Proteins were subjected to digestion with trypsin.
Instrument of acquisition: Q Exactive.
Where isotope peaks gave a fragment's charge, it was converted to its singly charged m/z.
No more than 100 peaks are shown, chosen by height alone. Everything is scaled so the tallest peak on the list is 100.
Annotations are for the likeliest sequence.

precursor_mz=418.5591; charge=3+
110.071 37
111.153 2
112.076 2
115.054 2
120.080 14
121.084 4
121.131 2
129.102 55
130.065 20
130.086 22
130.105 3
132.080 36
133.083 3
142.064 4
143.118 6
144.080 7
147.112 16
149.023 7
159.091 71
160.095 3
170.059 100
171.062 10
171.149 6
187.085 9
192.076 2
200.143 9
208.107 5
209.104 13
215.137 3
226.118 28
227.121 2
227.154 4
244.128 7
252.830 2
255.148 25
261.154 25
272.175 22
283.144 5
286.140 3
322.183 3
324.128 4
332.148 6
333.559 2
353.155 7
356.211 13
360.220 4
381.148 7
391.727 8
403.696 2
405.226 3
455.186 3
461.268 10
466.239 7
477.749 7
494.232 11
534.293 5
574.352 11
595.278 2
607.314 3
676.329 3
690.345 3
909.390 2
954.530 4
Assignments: 110.071 [immonium H], 129.102 [y1-H2O], 130.086 [y1-NH3], 130.105 [y1-H2O isotope], 147.112 [y1], 159.091 [immonium W], 160.095 [immonium W isotope], 244.128 [y2-NH3], 261.154 [y2], 272.175 [a2], 286.140 [internal-LGD], 322.183 [internal-AHI], 324.128 [internal-DAH], 356.211 [y6++], 360.220 [y3], 381.148 [internal-GDAH], 391.727 [y7++], 461.268 [y4], 477.749 [y9++], 534.293 [y10++], 574.352 [y5]
Sequence: WLGDAHITVNK [99%]
Formula: C57H88N16O16; Calculated monoisotopic mass: 1252.6564 Da; Mass error: -0.8 ppm; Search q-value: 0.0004; Precursor neutral mass: 1252.655 Da